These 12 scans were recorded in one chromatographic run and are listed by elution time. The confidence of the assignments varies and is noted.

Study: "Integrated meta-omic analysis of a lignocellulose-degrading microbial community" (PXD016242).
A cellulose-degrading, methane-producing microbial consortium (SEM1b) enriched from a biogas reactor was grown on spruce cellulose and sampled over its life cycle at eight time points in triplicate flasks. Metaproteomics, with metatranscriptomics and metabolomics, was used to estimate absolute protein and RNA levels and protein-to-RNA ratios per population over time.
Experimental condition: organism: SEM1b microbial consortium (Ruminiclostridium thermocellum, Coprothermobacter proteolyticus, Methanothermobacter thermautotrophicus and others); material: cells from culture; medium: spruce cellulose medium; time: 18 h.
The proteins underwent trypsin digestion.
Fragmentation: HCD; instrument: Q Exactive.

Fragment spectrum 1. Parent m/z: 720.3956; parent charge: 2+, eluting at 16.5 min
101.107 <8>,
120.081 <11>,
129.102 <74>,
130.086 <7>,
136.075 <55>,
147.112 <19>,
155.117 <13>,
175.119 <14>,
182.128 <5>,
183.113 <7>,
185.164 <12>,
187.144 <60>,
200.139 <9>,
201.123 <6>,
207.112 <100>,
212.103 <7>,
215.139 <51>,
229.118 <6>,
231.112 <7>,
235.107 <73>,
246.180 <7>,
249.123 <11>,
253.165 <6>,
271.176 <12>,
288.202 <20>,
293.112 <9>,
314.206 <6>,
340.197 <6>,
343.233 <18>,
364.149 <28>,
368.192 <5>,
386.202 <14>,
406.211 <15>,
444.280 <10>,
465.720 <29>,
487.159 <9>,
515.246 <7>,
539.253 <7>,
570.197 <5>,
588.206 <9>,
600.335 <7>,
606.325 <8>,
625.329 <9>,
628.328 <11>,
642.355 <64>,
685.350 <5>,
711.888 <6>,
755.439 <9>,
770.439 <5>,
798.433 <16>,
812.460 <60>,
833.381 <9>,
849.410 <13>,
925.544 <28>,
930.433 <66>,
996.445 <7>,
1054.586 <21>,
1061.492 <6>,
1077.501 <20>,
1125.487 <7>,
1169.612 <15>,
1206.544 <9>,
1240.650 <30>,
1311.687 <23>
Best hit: KAADEIGIPAE(cam)LR
Assignment confidence: fair
Neutral mass: 1438.777 Da
Labelled peaks: 642.355 = y5; 812.460 = y7; 1240.650 = y11; 925.544 = y8; 1311.687 = y12; 1054.586 = y9; 288.202 = y2; 798.433 = b8; 1169.612 = y10; 386.202 = b4; 175.119 = y1; 271.176 = b3; 628.328 = b6; 200.139 = b2; 755.439 = y6; 625.329 = y5-NH3; 101.107 = a1; 600.335 = a6; 183.113 = b2-NH3; 515.246 = b5; 711.888 = prec-NH3²⁺; 253.165 = b3-H2O; 182.128 = b2-H2O; 770.439 = a8; 685.350 = b7; 368.192 = b4-H2O

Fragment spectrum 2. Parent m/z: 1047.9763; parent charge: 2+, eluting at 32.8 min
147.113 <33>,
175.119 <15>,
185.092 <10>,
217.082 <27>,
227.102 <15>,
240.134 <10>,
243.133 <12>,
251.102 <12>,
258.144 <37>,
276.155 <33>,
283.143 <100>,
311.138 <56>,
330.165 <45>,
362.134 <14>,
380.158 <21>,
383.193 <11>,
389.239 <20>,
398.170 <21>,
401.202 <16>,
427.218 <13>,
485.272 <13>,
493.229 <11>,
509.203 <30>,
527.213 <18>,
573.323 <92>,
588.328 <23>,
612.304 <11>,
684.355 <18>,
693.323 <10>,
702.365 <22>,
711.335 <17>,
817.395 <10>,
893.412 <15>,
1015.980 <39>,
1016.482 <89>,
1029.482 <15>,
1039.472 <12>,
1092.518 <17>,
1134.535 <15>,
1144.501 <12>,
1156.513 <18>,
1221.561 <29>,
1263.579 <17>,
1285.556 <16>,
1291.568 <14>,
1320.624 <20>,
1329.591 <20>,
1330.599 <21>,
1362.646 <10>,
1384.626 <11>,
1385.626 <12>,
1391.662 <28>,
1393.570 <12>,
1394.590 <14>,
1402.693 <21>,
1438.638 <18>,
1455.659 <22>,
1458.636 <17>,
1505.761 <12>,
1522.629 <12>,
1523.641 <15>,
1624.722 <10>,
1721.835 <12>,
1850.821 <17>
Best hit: FYSELAVEGLM(ox)DEPSLEK and a sodium ion in place of a proton (+21.982 Da), position not fixed by the fragments
Assignment confidence: good
Species: Acetivibrio thermocellus
Neutral mass: 2093.938 Da
Labelled peaks: 283.143 = a2; 573.323 = y5; 1016.482 = prec-CH4SO²⁺ 13C; 311.138 = b2; 330.165 = int(SEL); 1015.980 = prec-CH4SO²⁺; 258.144 = y2-H2O; 147.113 = y1; 276.155 = y2; 509.203 = b4-H2O; 1221.561 = y11-CH4SO; 1391.662 = y13-CH4SO; 217.082 = int(SE); 1455.659 = y13; 702.365 = y6; 1330.599 = b12-CH4SO 13C; 398.170 = b3; 380.158 = b3-H2O; 1329.591 = b12-CH4SO; 389.239 = y3; 1320.624 = y12-CH4SO; 684.355 = y6-H2O; 1438.638 = y13-NH3; 527.213 = b4; 1458.636 = b13-CH4SO; 711.335 = b6; 1285.556 = y11; 401.202 = int(SELA); 1523.641 = b13 13C; 227.102 = int(EP); 1134.535 = y10; 427.218 = int(EPSL); 1385.626 = y12 13C; 243.133 = int(EL); 251.102 = int(YS); 1522.629 = b13; 1039.472 = prec-NH3²⁺; 493.229 = int(YSEL); 1384.626 = y12; 693.323 = b6-H2O; 185.092 = int(PS); 817.395 = y7

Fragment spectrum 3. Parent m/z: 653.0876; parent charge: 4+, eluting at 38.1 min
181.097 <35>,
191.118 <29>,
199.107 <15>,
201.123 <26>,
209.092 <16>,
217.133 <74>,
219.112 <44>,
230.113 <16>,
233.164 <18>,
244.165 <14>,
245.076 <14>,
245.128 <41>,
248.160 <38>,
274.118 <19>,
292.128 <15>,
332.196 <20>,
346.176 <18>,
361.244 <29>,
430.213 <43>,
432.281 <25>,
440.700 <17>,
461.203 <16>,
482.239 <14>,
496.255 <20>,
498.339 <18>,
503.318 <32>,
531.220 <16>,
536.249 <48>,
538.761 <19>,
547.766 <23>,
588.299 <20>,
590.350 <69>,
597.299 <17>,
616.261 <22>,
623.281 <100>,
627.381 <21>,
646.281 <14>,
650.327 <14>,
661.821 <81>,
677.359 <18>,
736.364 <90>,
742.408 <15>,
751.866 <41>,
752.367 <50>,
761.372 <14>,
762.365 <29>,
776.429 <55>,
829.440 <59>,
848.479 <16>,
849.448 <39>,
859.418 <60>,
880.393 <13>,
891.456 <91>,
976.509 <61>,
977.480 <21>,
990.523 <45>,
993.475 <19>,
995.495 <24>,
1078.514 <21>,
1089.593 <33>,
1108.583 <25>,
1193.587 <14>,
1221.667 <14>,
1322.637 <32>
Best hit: PFTDANPHITVEPTVVDWSAALTK
Assignment confidence: firm
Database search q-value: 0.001
Species: Acetivibrio thermocellus
Neutral mass: 2608.321 Da
Residues whose order the peaks leave open: P1-F2, A5-N6, P7-H8, P13-T14, T23-K24
Labelled peaks: 891.456 = y8; 661.821 = b12²⁺; 217.133 = a2; 590.350 = y6; 776.429 = y7; 752.367 = b14-H2O²⁺ 13C; 990.523 = y9; 245.128 = b2; 751.866 = b14-H2O²⁺; 248.160 = y2; 181.097 = int(PT-H2O); 1089.593 = y10; 1322.637 = b12; 503.318 = y5; 361.244 = y3; 201.123 = int(TV); 432.281 = y4; 547.766 = b10²⁺; 588.299 = b11-H2O²⁺; 993.475 = b9; 274.118 = int(WS); 538.761 = b10-H2O²⁺; 677.359 = int(PHITVE); 346.176 = b3; 440.700 = b8²⁺; 597.299 = b11²⁺; 461.203 = b4; 230.113 = int(SAA); 199.107 = int(PT); 646.281 = b6; 1193.587 = b11; 880.393 = b8

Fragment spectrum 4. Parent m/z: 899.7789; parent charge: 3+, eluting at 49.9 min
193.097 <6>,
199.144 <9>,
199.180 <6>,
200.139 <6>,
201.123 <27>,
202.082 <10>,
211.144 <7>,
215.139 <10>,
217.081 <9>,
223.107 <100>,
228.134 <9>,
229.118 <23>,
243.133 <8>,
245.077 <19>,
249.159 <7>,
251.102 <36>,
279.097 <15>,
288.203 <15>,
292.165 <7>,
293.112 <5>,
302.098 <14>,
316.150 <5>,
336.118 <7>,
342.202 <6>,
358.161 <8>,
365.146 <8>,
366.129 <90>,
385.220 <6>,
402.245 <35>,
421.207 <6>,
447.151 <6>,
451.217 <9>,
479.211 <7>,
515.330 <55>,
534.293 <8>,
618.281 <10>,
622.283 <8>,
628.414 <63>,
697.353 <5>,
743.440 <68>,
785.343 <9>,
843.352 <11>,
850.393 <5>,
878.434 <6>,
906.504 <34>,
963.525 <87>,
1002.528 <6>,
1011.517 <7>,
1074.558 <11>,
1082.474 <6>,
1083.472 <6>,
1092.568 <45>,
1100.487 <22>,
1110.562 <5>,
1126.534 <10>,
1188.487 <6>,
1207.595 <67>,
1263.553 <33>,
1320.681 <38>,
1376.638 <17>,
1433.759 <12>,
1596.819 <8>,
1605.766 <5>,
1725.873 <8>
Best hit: SYDISNYKEYILDEGYDILNIR picked at isotope +1
Assignment confidence: firm
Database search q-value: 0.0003
Species: Acetivibrio thermocellus
Neutral mass: 2696.315 Da (M+1 peak)
Residues whose order the peaks leave open: S1-Y2, S5-Y7, I21-R22
Labelled peaks: 223.107 = a2; 366.129 = b3; 963.525 = y8; 743.440 = y6; 1207.595 = y10; 628.414 = y5; 515.330 = y4; 1092.568 = y9; 1320.681 = y11; 251.102 = b2; 402.245 = y3; 906.504 = y7; 1263.553 = b10; 201.123 = int(IS); 229.118 = int(DI); 1100.487 = b9; 245.077 = int(DE); 1376.638 = b11; 279.097 = int(YD); 288.203 = y2; 302.098 = int(DEG); 1433.759 = y12; 843.352 = b7; 1074.558 = y9-H2O; 202.082 = int(SN); 217.081 = int(DE-CO); 228.134 = int(LN); 451.217 = a4; 358.161 = int(LDE); 365.146 = int(SNY); 1596.819 = y13; 534.293 = int(KEYI); 1725.873 = y14; 292.165 = int(YK); 479.211 = b4; 336.118 = int(GYD); 385.220 = y3-NH3; 1083.472 = b9-NH3; 1082.474 = b9-H2O; 200.139 = int(LN-CO); 342.202 = int(ILD); 421.207 = int(YKE); 316.150 = int(DIS); 293.112 = int(EY)

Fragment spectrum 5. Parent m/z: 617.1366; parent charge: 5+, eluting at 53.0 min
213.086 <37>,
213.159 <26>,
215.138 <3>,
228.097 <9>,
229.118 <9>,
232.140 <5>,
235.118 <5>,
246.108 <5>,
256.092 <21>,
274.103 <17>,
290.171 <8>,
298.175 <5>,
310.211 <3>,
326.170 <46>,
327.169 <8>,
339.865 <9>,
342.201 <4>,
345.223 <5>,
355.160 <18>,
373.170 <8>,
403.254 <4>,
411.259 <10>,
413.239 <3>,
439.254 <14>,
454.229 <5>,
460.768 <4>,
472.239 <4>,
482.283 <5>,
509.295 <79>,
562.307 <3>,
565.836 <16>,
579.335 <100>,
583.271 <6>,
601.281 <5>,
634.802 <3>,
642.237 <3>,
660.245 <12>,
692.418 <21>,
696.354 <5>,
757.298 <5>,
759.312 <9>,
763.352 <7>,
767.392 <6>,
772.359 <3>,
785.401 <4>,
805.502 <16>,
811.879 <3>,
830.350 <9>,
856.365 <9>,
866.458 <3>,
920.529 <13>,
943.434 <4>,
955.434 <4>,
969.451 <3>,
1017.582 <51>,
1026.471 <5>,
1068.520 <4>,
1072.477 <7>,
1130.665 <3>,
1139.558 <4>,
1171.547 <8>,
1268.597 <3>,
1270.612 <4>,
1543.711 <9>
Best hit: DGTVVEIAVGDKDEDPVLVIPDILPHLGR
Assignment confidence: firm
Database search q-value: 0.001
Species: Coprothermobacter proteolyticus
Neutral mass: 3080.647 Da
Residues whose order the peaks leave open: D1-T3, I7-A8, V9-D15, P16-V19, G28-R29
Labelled peaks: 579.335 = y5; 509.295 = y9²⁺; 1017.582 = y9; 326.170 = int(IPD); 213.086 = int(DP); 213.159 = int(VL); 692.418 = y6; 256.092 = b3-H2O; 355.160 = b4-H2O; 274.103 = b3; 565.836 = y10²⁺; 805.502 = y7; 439.254 = int(IPDI); 920.529 = y8; 339.865 = y9³⁺; 229.118 = int(VE); 1543.711 = b15; 373.170 = b4; 290.171 = y5²⁺; 763.352 = b15-H2O²⁺; 767.392 = b8-H2O; 583.271 = b6-H2O; 696.354 = b7-H2O; 246.108 = a3; 482.283 = y4; 235.118 = int(PH); 454.229 = b5-H2O; 601.281 = b6; 345.223 = y3; 232.140 = y2; 472.239 = b5; 342.201 = int(VEI); 403.254 = y7²⁺; 785.401 = b8; 460.768 = y8²⁺; 310.211 = int(PVL); 772.359 = b15²⁺; 1130.665 = y10; 562.307 = y5-NH3; 413.239 = int(VEIA); 811.879 = b16-H2O²⁺; 866.458 = b9-H2O

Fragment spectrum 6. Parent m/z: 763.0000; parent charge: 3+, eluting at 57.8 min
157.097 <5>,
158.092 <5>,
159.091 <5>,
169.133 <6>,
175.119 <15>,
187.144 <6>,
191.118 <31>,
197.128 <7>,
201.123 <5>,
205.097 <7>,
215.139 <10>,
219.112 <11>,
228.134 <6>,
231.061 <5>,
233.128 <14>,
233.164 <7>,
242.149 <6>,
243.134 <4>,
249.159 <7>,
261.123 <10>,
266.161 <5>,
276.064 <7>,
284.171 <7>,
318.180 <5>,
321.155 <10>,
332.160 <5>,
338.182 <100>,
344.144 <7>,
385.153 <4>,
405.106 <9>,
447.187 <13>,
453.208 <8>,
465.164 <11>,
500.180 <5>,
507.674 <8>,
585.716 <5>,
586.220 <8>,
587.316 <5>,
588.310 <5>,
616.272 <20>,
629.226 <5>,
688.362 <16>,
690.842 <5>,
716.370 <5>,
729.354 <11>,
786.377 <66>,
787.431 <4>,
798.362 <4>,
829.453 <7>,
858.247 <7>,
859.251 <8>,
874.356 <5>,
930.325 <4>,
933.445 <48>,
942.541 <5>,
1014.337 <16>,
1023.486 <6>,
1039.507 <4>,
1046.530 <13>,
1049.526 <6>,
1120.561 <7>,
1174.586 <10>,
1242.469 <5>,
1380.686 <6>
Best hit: AFEGGIDDVGVGALFGLYDYR + an iron(III) ion in place of three protons (+52.911 Da) (site open)
Assignment confidence: good
Species: Acetivibrio thermocellus
Neutral mass: 2285.978 Da
Labelled peaks: 338.182 = y2; 786.377 = y6; 933.445 = y7; 191.118 = a2; 616.272 = y4; 1014.337 = b10; 175.119 = y1; 1046.530 = y8; 729.354 = y5; 219.112 = b2; 1174.586 = y10; 321.155 = y2-NH3; 453.208 = y3; 344.144 = int(IDD); 858.247 = b8; 205.097 = int(FG); 228.134 = int(GGI); 242.149 = int(GAL); 318.180 = int(LFG); 157.097 = int(VG); 231.061 = int(DD); 158.092 = y1-NH3

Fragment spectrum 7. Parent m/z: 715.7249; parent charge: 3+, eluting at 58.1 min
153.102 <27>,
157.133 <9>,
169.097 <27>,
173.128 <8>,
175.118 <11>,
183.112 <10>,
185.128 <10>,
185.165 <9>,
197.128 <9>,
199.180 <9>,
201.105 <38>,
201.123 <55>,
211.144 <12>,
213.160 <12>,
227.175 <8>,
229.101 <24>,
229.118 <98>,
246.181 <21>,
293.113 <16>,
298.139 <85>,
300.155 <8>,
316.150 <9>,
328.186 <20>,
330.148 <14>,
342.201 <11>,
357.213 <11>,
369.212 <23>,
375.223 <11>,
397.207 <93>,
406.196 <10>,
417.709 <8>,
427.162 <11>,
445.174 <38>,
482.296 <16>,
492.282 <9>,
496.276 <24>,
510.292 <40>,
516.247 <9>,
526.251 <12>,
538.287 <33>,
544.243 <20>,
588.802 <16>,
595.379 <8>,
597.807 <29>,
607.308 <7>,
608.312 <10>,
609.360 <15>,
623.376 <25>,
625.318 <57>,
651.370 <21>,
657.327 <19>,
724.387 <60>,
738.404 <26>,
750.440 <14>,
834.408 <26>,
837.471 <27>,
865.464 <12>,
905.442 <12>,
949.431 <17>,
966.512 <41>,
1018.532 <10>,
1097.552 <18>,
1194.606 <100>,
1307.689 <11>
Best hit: VEVPAEVLLPMTDVLYEVK picked at isotope +1
Assignment confidence: firm
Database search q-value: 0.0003
Species: Coprothermobacter proteolyticus
Neutral mass: 2144.153 Da (M+1 peak)
Residues whose order the peaks leave open: V1-E2, P4-A5, V18-K19
Labelled peaks: 1194.606 = y10; 229.118 = b2; 397.207 = int(EVPA); 298.139 = int(PAE); 724.387 = b7; 625.318 = b6; 201.123 = a2; 966.512 = y8; 510.292 = int(PAEVL); 201.105 = int(PM-CO); 445.174 = int(PMTD); 538.287 = y4; 597.807 = y10²⁺; 837.471 = b8; 169.097 = int(PA); 623.376 = int(PAEVLL); 229.101 = int(PM); 496.276 = b5; 246.181 = y2; 651.370 = y5; 544.243 = int(PMTDV); 328.186 = b3; 657.327 = int(PMTDVL); 1097.552 = y9; 293.113 = int(YE); 588.802 = y10-H2O²⁺; 330.148 = int(PMT); 750.440 = y6; 213.160 = int(VL); 865.464 = y7; 211.144 = int(LP); 342.201 = int(EVL); 357.213 = y3-H2O; 375.223 = y3; 1307.689 = y11; 406.196 = int(LYE); 608.312 = b6-H2O 13C; 197.128 = int(VP); 316.150 = int(TDV); 199.180 = int(LL-CO); 185.165 = int(VL-CO); 300.155 = int(AEV); 227.175 = int(LL); 607.308 = b6-H2O

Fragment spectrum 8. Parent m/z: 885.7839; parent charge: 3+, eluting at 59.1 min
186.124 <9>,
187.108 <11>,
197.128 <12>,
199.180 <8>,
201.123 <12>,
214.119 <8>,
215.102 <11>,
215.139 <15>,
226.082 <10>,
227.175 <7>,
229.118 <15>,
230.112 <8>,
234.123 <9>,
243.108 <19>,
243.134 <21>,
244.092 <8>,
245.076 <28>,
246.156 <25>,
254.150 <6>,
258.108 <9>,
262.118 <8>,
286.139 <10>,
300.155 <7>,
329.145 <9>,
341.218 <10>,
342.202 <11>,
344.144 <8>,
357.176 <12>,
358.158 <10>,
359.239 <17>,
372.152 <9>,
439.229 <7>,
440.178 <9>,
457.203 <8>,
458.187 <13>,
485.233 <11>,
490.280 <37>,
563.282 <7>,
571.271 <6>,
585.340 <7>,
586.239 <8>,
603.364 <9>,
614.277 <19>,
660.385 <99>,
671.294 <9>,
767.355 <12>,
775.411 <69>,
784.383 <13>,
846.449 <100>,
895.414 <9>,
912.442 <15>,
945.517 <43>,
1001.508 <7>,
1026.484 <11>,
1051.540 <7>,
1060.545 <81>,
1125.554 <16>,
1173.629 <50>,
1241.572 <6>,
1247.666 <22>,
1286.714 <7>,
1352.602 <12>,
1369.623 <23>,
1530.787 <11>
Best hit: IENREGVQN(deam)IDEIINAADGIMIAR
Assignment confidence: speculative
Lower-ranked matches: IEN(deam)REGVQNIDEIINAADGIMIAR, speculative; IENREGVQNIDEIIN(deam)AADGIMIAR, speculative; IENREGVQ(deam)NIDEIINAADGIMIAR, speculative
Species: Tepidanaerobacter acetatoxydans
Neutral mass: 2654.330 Da
Labelled peaks (first sequence): 846.449 = y8; 660.385 = y6; 775.411 = y7; 490.280 = y4; 246.156 = y2; 243.134 = b2; 359.239 = y3; 215.139 = a2; 357.176 = b3; 286.139 = int(EGV); 341.218 = int(IIN); 358.158 = int(IDE); 603.364 = y5; 258.108 = int(AAD); 372.152 = int(NAAD); 244.092 = int(ADG); 344.144 = int(N(deam)ID)

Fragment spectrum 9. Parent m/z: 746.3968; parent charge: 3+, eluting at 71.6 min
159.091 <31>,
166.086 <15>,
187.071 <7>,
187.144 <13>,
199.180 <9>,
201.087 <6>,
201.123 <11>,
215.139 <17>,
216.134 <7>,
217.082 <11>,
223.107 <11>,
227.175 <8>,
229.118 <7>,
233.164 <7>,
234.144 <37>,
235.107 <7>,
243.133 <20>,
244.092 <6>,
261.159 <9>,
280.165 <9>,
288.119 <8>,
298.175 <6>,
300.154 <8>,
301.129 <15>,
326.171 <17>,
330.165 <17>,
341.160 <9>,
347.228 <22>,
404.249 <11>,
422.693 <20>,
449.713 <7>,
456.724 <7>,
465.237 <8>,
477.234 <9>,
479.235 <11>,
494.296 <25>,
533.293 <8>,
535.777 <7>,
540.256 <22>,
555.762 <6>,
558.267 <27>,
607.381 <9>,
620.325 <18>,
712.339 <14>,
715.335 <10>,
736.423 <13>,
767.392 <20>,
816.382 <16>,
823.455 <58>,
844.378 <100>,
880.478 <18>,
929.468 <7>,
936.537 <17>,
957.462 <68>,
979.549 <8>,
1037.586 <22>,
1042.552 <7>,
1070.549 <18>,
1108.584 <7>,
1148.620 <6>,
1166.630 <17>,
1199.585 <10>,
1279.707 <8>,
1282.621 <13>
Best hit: SERDLNEILETISEIFLSK picked at isotope +1
Assignment confidence: firm
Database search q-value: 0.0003
Species: Coprothermobacter proteolyticus
Neutral mass: 2236.169 Da (M+1 peak)
Residues whose order the peaks leave open: S1-E2, R3-N6, S18-K19
Labelled peaks: 844.378 = b7; 957.462 = b8; 823.455 = y7; 234.144 = y2; 494.296 = y4; 347.228 = y3; 1037.586 = y9; 422.693 = b7²⁺; 243.133 = int(EI); 1070.549 = b9; 330.165 = int(ISE); 215.139 = int(TI); 936.537 = y8; 1166.630 = y10; 816.382 = a7; 1282.621 = b11-H2O; 736.423 = y6; 187.144 = int(TI-CO); 217.082 = b2; 201.123 = int(IS); 479.235 = b8²⁺; 715.335 = b6; 1199.585 = b10; 607.381 = y5; 199.180 = int(IL-CO); 261.159 = int(IF); 477.234 = int(SEIF); 227.175 = int(IL); 1279.707 = y11; 1042.552 = a9; 535.777 = b9²⁺; 929.468 = a8; 233.164 = int(IF-CO); 216.134 = y2-H2O; 229.118 = int(DL); 1148.620 = y10-H2O; 244.092 = int(NE)

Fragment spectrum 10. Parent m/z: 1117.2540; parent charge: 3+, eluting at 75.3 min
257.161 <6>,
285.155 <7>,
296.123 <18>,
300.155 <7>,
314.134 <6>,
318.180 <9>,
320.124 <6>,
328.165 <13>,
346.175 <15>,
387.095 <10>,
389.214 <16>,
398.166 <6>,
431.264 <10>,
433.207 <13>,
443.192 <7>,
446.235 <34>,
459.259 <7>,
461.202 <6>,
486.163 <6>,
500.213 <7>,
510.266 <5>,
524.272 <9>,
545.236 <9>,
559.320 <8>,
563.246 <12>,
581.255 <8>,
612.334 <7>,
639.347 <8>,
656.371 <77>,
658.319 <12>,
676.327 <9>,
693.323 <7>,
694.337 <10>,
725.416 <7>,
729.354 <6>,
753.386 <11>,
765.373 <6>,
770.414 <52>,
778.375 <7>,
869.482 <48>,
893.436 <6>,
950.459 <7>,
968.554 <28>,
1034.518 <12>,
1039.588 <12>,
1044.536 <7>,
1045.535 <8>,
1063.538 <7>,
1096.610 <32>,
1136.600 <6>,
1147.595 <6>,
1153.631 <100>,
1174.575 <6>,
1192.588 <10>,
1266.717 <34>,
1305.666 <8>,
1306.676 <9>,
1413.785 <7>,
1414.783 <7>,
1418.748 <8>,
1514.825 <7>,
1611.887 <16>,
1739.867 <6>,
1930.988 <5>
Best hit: SSTTGFIAQGLELLGFDPTFIGGAVVNPLGGNAK picked at isotope +1
Assignment confidence: firm
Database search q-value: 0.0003
Species: Coprothermobacter proteolyticus
Neutral mass: 3348.740 Da (M+1 peak)
Residues whose order the peaks leave open: S1-F6, G15-D17, G31-K34
Labelled peaks: 1153.631 = y13; 656.371 = y7; 770.414 = y8; 869.482 = y9; 1266.717 = y14; 446.235 = y5; 1096.610 = y12; 968.554 = y10; 296.123 = int(DPT-H2O); 389.214 = y4; 1611.887 = y17; 346.175 = int(PTF); 328.165 = int(PTF-H2O); 433.207 = int(LGFD); 563.246 = b6-H2O; 1039.588 = y11; 753.386 = y8-NH3; 1192.588 = b12; 431.264 = int(LLGF); 694.337 = b7; 676.327 = b7-H2O; 1306.676 = b13 13C; 318.180 = int(GFI); 1305.666 = b13; 581.255 = b6; 1045.535 = b11-H2O; 1418.748 = b14; 639.347 = y7-NH3; 559.320 = y6; 285.155 = int(GGAV); 459.259 = int(PTFI); 950.459 = b10; 300.155 = int(GLE); 1514.825 = y16; 1414.783 = y15 13C; 1063.538 = b11; 1413.785 = y15; 765.373 = b8; 893.436 = b9; 320.124 = int(GFD); 314.134 = int(DPT); 461.202 = int(FDPT); 1174.575 = b12-H2O; 1136.600 = y13-NH3; 510.266 = int(PLGGNA); 1930.988 = y20

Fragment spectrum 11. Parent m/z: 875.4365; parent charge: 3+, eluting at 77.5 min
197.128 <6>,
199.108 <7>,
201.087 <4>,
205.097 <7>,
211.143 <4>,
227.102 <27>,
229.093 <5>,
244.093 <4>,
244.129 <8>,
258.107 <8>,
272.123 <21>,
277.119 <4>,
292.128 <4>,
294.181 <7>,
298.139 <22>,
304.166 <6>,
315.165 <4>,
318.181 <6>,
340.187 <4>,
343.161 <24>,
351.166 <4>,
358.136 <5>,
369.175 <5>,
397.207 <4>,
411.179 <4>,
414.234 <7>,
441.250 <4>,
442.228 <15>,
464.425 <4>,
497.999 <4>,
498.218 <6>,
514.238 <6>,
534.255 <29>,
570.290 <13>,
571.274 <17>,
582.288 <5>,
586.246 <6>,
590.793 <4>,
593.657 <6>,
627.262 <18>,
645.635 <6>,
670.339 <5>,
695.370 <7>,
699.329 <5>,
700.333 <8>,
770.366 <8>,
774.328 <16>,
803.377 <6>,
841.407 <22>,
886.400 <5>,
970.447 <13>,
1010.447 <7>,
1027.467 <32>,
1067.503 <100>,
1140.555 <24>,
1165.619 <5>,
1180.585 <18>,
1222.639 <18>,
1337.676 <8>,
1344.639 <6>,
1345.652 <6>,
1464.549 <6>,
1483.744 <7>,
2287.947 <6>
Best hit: N(deam)GVAVEVNNEIFGVLPEAAEEFFK picked at isotope +1
Assignment confidence: good
Species: Acetivibrio thermocellus
Neutral mass: 2623.288 Da (M+1 peak)
Residues whose order the peaks leave open: N1-V3, N8-E10, F12-G13, F23-K24
Labelled peaks: 1067.503 = y9; 1027.467 = b10; 534.255 = y9²⁺; 227.102 = int(PE); 343.161 = b4; 1140.555 = b11; 841.407 = y7; 298.139 = int(PEA); 272.123 = b3; 1180.585 = y10; 627.262 = int(PEAAEE); 571.274 = b6; 442.228 = b5; 970.447 = y8; 570.290 = y4; 700.333 = y5 13C; 244.129 = a3; 770.366 = y6; 199.108 = int(PE-CO); 294.181 = y2; 205.097 = int(FG); 414.234 = a5; 1010.447 = b10-NH3; 1483.744 = y13; 318.181 = int(IFG); 498.218 = int(PEAAE); 1345.652 = b13 13C; 304.166 = int(FGV); 1344.639 = b13; 670.339 = b7; 582.288 = y10-NH3²⁺; 369.175 = int(PEAA); 699.329 = y5; 358.136 = int(NNE); 229.093 = int(NN); 590.793 = y10²⁺; 277.119 = int(EF); 211.143 = int(LP); 315.165 = a4; 201.087 = int(EA); 441.250 = y3; 340.187 = int(LPE); 244.093 = int(NE)

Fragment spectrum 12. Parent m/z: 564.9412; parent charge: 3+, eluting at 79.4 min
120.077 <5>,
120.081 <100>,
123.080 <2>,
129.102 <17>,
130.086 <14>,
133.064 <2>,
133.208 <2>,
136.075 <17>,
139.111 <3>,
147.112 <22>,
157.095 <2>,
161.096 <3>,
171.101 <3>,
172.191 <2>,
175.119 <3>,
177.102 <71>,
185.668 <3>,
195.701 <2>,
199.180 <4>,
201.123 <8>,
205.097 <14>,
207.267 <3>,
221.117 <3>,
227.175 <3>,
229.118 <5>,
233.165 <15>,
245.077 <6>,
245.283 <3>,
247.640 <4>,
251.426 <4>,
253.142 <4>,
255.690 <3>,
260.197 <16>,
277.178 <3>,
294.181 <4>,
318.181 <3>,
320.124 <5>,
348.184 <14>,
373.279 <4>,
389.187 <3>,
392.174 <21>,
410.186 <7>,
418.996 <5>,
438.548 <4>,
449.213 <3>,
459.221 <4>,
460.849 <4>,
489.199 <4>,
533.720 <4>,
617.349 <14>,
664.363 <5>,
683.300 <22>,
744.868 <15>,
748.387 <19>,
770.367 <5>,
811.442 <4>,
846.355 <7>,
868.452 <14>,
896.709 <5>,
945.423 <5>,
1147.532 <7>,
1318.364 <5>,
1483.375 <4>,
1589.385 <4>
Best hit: GFDLIDYVMDEILK + a sodium ion in place of a proton (+21.982 Da) (site open)
Assignment confidence: good
Species: Acetivibrio thermocellus
Neutral mass: 1691.802 Da
Labelled peaks: 120.081 = imm. F; 177.102 = a2; 147.112 = y1; 683.300 = b6; 748.387 = y6; 129.102 = y1-H2O; 136.075 = imm. Y; 260.197 = y2; 744.868 = y12²⁺; 205.097 = b2; 617.349 = y5; 130.086 = y1-NH3; 201.123 = int(DL-CO); 1147.532 = y9; 846.355 = b7; 245.077 = int(DE); 320.124 = b3; 229.118 = int(DL); 945.423 = b8; 373.279 = y3; 199.180 = int(LI-CO); 489.199 = int(MDEI); 227.175 = int(LI)